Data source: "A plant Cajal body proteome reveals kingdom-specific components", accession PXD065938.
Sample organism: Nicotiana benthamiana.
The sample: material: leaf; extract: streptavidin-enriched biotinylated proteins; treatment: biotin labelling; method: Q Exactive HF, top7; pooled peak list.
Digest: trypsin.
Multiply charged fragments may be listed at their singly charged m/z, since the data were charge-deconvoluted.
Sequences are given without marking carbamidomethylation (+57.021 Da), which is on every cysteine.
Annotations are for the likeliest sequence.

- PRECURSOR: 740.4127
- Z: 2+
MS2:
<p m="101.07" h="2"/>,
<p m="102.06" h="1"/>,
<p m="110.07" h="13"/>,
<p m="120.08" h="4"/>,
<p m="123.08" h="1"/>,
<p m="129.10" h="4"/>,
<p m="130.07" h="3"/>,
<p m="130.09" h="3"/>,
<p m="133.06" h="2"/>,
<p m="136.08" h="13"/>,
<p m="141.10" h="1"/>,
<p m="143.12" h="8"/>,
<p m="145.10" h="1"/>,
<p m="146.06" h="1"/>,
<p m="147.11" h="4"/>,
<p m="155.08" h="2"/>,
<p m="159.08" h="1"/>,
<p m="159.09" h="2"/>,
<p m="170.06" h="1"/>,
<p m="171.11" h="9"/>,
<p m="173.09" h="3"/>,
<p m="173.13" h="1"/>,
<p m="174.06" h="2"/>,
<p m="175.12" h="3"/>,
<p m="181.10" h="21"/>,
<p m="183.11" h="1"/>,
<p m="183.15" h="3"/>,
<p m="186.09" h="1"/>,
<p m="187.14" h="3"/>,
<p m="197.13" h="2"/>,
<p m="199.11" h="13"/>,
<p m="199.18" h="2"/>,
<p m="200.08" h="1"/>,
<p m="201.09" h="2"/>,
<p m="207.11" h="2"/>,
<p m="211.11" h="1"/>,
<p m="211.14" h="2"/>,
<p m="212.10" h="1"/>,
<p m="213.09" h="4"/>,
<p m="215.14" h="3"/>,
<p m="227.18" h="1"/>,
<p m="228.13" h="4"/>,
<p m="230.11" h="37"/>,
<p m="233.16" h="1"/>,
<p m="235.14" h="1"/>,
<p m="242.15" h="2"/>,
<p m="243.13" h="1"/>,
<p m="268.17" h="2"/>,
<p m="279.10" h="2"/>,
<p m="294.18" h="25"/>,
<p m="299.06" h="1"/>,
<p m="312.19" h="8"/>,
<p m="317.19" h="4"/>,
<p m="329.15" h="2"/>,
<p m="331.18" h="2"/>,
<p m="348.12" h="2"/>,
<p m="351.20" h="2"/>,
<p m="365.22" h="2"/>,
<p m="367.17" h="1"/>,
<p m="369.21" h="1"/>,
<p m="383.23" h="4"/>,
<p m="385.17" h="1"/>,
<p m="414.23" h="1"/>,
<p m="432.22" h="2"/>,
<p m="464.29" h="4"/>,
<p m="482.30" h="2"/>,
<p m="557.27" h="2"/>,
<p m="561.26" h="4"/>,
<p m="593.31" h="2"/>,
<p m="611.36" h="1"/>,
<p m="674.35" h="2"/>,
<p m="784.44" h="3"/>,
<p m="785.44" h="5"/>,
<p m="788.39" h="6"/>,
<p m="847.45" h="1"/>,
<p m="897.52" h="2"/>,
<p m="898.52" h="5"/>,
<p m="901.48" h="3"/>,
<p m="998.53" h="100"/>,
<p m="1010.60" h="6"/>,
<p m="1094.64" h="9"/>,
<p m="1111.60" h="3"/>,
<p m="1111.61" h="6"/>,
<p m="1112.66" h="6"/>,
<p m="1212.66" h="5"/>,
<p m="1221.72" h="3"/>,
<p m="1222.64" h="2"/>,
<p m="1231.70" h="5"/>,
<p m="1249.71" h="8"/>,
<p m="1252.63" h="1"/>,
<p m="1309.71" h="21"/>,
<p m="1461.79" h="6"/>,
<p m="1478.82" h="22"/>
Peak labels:
175.12	y1 +R
317.19	y3 +AA
432.22	y4 +D
561.26	y5 +E
674.35	y6 +I
788.39	y7 +N
901.48	y8 +I
998.53	y9 +P
1111.61	y10 +L
1212.66	y11 +T
1309.71	y12 +P
171.11	b2 +AV
268.17	b3 +P
369.21	b4 +T
482.30	b5 +L
351.20	b4-H2O
464.29	b5-H2O
143.12	a2
294.18	internal PTL-H2O
312.19	internal PTL
102.06	imm E
Candidate peptides: {"AVPTLPINIEDAAR": "99%"}
Precursor mass error: +1.0 ppm
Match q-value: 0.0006
Precursor neutral mass: 1478.811 Da
Order not fixed by the main ion series: A1-V2